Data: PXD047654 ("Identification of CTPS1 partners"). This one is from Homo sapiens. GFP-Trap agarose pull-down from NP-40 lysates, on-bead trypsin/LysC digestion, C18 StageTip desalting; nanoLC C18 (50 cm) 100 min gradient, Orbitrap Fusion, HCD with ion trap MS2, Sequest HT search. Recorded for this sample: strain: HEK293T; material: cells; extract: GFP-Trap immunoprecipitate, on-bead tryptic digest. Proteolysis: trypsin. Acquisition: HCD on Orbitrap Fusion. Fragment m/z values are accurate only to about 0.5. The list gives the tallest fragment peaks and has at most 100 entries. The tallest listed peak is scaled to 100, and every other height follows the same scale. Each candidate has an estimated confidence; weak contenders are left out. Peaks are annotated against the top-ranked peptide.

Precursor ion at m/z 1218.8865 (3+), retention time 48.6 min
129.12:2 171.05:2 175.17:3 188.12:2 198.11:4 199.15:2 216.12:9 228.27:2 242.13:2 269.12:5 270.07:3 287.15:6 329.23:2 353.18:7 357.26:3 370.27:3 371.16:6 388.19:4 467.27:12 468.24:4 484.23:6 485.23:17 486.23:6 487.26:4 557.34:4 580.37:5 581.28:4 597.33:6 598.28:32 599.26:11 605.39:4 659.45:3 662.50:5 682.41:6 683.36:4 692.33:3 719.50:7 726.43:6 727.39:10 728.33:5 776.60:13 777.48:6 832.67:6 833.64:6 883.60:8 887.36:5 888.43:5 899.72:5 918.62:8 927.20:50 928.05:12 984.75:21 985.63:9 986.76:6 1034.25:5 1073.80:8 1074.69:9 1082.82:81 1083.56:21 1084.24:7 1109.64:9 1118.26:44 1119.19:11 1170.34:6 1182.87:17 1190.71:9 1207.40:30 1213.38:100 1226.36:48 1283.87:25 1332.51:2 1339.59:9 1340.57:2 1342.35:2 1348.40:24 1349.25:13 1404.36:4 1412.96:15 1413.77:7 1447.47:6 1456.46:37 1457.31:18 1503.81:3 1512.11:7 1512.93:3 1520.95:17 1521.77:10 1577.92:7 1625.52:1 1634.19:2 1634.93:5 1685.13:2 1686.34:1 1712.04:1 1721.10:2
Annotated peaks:
682.41,y6
605.39,y10(2+)
662.50,y11(2+) +N
719.50,y12(2+) +N
776.60,y13(2+) +N
883.60,y15(2+) +TL
927.20,y16(2+) +S
984.75,y17(2+) +D
1034.25,y18(2+) +V
1082.82,y19(2+) +P
1118.26,y20(2+) +A
1182.87,y21(2+) +E
1226.36,y22(2+) +S
1283.87,y23(2+) +D
1348.40,y24(2+) +E
1412.96,y25(2+) +E
1456.46,y26(2+) +S
1520.95,y27(2+) +E
216.12,b2 +QS
287.15,b3 +A
388.19,b4 +T
1109.64,b21(2+)
198.11,b2-H2O
269.12,b3-H2O
370.27,b4-H2O
371.16,b4-NH3
484.23,b5-H2O
485.23,b5-NH3
597.33,b6-H2O
598.28,b6-NH3
726.43,b7-H2O
727.39,b7-NH3
188.12,a2
1339.59,y24-NH3(2+) or y24-H2O(2+)
486.23,b5-NH3 13C
599.26,b6-NH3 13C
728.33,b7-NH3 13C
What it could be:
1. QSATNLESEEDSEAPVDSTLNNNRNQEFVSSSR 0.99
PTMs: none; Mass error: +1.7 ppm; Explained intensity: 57%; Bonds covered: 21 of 32; Source protein: Glutamine and serine-rich protein 1 (QSER1, Q2KHR3); Precursor neutral mass: 3653.638 Da